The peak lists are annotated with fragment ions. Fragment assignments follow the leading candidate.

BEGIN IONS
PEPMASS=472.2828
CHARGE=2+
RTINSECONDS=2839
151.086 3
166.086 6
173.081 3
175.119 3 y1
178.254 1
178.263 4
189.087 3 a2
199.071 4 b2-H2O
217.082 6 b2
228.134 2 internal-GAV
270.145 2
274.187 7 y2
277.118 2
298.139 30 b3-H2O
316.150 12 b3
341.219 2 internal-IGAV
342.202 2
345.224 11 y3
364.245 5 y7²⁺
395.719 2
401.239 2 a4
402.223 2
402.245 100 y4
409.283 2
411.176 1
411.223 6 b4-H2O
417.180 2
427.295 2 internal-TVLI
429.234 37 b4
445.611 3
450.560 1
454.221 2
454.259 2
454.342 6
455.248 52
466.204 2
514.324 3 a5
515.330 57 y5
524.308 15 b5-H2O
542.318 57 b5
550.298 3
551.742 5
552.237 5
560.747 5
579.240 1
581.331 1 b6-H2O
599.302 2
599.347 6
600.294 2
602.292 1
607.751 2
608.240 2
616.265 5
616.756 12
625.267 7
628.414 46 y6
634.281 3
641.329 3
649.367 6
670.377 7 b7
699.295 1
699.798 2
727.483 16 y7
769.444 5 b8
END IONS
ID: DTVLIGAVR (confidence 99%)
Modified residues: none
Calculated mass: 942.5498 Da
Error: +1.3 ppm
Bond coverage: 7 of 8
Organism: Homo sapiens

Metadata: Taxon: Homo sapiens. Experimental condition: material: brain tumor tissue; clinical group: medulloblastoma; extract: HLA class I immunoprecipitation (W6/32). Data were acquired on peptides that had not been treated with a protease. These are CID spectra acquired on Orbitrap Fusion Lumos.